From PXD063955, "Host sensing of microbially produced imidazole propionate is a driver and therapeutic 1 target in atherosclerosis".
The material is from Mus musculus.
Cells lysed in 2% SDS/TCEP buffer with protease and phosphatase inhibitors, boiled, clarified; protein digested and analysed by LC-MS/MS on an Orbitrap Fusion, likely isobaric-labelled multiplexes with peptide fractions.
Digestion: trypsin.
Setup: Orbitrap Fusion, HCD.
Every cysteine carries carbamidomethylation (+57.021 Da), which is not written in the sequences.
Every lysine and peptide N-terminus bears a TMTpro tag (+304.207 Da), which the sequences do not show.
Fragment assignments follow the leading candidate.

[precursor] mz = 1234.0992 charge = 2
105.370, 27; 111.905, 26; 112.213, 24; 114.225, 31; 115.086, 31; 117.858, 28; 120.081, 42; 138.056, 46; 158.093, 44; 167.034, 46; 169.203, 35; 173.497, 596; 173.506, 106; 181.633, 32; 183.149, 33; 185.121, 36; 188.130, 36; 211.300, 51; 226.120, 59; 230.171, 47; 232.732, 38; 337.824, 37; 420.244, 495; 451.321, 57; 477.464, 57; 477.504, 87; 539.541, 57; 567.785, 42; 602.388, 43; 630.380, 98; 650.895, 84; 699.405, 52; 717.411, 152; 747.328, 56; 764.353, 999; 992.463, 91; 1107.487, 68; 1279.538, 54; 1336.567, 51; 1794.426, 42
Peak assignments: imm F = 120.081; y1-NH3 = 158.093; b1 = 420.244; a3 = 602.388; b3 = 630.380; b4-H2O = 699.405; b4 = 717.411; y6-NH3 = 747.328; y6 = 764.353; y8 = 992.463; y9 = 1107.487; y11 = 1279.538; y12 = 1336.567
ID: DPLSPFAVGGDDLDPFGCQR
Match confidence: 0.90
Competing matches: none close
Modified residues: only the fixed ones
Mass error: +1.1 ppm
Matched intensity: 56%
Bond coverage: 8 of 19
Species: Mus musculus
Measured neutral mass: 2466.184 Da
Residues whose order the peaks leave open: P2-L3, P5-V8, G10-D11, L13-D14, P15-R20